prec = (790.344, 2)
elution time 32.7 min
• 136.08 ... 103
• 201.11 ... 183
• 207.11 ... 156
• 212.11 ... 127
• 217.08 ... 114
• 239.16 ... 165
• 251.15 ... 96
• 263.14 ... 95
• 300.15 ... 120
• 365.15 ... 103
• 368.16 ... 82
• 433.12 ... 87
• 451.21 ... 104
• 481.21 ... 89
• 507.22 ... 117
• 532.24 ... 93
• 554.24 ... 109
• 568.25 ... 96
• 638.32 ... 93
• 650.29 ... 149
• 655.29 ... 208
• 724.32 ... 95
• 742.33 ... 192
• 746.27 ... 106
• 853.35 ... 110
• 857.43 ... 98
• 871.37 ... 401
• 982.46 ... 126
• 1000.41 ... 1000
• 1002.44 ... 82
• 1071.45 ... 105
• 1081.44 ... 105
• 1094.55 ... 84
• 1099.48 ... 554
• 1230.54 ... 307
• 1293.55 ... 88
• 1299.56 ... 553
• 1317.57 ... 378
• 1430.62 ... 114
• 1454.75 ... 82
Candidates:
* HLGDMTSEEVMSLM | 0.99
Modifications: none
Calculated mass: 1578.6728 Da
Explained intensity: 65%
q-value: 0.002
Protein match: Cathepsin S (CTSS, P25774)
Position in protein: 79-92
Taxon: Homo sapiens
Observed mass: 1578.673 Da
Order taken from the database: H1-M5
Annotation: y2 at 263.14, y4 at 481.21, b5 at 554.24, b6 at 655.29, b7 at 742.33, b8 at 871.37, b9 at 1000.41, b10 at 1099.48, b11 at 1230.54, b12 at 1317.57, b13 at 1430.62, b7-H2O at 724.32, b8-H2O at 853.35, b10-H2O at 1081.44, b12-H2O at 1299.56, b12-H2O^2+ at 650.29, SE internal at 217.08

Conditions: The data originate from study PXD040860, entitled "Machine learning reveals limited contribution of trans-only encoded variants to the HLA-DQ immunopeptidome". Origin (species): Homo sapiens. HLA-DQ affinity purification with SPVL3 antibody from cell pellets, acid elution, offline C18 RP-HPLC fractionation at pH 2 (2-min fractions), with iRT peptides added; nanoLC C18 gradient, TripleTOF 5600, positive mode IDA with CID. Enzyme: none (no digestion step). Run on TripleTOF 5600.